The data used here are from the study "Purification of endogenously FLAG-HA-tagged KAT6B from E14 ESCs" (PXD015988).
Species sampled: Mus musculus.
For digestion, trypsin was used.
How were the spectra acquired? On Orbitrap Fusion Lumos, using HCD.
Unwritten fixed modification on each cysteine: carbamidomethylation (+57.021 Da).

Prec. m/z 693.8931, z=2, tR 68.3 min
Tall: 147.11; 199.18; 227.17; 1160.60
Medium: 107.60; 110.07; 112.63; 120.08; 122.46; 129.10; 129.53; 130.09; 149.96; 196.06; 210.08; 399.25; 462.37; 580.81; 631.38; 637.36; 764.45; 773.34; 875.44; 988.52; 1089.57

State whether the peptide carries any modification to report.
No, there is none to report.

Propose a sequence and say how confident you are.
ILATIEDLDQKK (prob. 99%)

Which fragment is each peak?
m/z 147.11: y1
m/z 631.38: y5
m/z 875.44: y7
m/z 988.52: y8
m/z 1089.57: y9
m/z 1160.60: y10
m/z 580.81: y10++
m/z 637.36: y11++
m/z 227.17: b2
m/z 399.25: b4
m/z 129.10: y1-H2O
m/z 130.09: y1-NH3
m/z 199.18: a2

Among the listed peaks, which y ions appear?
y1, y5, y7, y8, y9, y10 and y11.